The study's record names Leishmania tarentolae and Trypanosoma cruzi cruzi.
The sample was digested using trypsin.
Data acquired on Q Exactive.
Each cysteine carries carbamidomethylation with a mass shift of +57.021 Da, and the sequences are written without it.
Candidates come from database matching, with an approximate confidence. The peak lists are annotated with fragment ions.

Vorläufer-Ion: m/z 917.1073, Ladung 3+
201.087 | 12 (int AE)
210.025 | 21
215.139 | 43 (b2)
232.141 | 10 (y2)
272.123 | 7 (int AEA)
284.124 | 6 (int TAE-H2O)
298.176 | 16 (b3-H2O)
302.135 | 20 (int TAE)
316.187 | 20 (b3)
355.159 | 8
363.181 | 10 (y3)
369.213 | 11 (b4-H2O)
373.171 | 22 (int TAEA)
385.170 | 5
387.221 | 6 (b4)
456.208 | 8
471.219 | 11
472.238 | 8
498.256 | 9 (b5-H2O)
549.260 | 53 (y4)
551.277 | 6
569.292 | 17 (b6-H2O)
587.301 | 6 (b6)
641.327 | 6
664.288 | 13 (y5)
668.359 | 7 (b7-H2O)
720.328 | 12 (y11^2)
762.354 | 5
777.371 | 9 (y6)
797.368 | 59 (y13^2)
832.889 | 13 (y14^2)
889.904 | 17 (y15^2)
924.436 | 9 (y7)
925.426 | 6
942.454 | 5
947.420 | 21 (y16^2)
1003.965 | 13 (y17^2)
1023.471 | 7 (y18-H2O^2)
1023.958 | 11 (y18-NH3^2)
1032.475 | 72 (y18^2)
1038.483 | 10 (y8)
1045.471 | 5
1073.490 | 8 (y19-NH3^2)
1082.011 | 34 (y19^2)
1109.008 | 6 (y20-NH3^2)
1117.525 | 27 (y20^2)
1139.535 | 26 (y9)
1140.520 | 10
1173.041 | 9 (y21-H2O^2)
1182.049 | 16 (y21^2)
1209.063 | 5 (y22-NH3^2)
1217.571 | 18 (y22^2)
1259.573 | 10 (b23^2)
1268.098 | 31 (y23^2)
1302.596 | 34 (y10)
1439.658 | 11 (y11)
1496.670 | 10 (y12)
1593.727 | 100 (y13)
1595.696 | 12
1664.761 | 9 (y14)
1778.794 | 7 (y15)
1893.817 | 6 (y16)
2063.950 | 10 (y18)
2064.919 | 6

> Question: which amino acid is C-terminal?
R, that is, arginine.

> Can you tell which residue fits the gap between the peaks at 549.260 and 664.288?
Observed difference: 115.028. Matching residue: aspartate (D). Residue mass: 115.027.

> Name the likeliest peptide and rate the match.
  TITAEAVGLDNAPGHYTNFLDWMGR, 0.99

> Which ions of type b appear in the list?
b2, b3, b4, b6 and b23.

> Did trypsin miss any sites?
There are none.